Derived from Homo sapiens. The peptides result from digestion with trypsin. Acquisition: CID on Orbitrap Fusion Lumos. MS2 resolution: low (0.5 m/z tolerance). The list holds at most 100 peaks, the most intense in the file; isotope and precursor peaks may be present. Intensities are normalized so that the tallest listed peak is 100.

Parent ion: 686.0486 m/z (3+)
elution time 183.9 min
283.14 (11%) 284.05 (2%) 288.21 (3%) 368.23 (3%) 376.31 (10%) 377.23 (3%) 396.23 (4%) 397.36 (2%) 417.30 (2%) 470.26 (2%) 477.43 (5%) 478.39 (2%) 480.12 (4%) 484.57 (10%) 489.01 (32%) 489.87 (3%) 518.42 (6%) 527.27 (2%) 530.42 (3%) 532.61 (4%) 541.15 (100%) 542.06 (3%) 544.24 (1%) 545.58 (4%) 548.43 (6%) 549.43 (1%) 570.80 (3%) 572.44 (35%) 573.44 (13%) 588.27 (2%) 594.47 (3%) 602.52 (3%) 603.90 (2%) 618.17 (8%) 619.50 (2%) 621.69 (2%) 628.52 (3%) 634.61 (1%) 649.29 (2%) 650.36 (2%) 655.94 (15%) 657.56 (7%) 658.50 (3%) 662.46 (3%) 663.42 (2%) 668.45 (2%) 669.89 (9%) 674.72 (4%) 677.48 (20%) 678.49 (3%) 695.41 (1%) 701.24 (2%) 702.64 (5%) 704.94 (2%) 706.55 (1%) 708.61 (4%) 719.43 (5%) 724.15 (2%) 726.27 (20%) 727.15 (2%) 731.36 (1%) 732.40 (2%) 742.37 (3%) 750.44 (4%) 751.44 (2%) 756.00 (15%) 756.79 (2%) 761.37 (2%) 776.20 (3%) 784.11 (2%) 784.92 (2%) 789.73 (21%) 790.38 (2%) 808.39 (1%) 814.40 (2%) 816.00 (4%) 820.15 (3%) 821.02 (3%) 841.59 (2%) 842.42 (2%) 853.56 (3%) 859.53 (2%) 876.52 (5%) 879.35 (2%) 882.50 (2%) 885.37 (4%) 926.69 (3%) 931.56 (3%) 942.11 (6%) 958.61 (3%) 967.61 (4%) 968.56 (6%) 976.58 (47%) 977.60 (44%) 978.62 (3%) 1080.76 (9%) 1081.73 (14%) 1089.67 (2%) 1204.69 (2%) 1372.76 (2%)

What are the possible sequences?
[TMT6plex]-GLTAIPANLPETMTEIR, probability 0.99

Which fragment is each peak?
288.21 is y2, 417.30 is y3, 484.57 is b8(2+), 489.01 is y8(2+), 518.42 is y4, 541.15 is b9(2+), 545.58 is y9(2+), 572.44 is b4, 573.44 is b4+i, 602.52 is y10(2+), 677.48 is y12-18(2+), 750.44 is y6, 853.56 is b7, 967.61 is b8, 976.58 is y8, 1080.76 is b9

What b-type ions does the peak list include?
b4, b7, b8 and b9.

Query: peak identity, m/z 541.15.
The peak at m/z 541.15 is b9(2+): the first 9 residues (GLTAIPANL), charge 2+.

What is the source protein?
Slit homolog 1 protein (SLIT1, O75093), residues 299 to 315.

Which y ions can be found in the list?
y2, y3, y4, y6, y8, y9 and y10.